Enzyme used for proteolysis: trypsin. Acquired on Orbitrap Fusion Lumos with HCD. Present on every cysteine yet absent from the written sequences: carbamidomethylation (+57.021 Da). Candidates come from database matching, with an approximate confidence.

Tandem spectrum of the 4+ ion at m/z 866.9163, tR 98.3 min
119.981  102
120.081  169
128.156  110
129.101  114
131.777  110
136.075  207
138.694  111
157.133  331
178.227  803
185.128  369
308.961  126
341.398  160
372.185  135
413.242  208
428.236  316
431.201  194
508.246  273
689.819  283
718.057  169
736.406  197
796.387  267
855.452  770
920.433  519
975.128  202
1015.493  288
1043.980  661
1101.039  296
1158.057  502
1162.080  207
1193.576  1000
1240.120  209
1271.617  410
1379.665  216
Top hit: ALIDMYSEGVADLGEMIM[Oxidation]HFPLCPPAEKDAK
Assignment confidence: low
Also possible: ALIDMYSEGVADLGEM[Oxidation]IMHFPLCPPAEKDAK (low)
Precursor neutral mass: 3463.636 Da
Peak identities (best match): 120.081: imm(F) | 136.075: imm(Y) | 157.133: a2 | 185.128: b2 | 413.242: b4 | 428.236: y8^2+ | 431.201: internal-LGEM | 508.246: y9^2+ | 855.452: y8 | 1015.493: y9 | 1043.980: y18^2+ | 1158.057: y20^2+ | 1193.576: y21^2+ | 1271.617: y23^2+ | 1379.665: y25^2+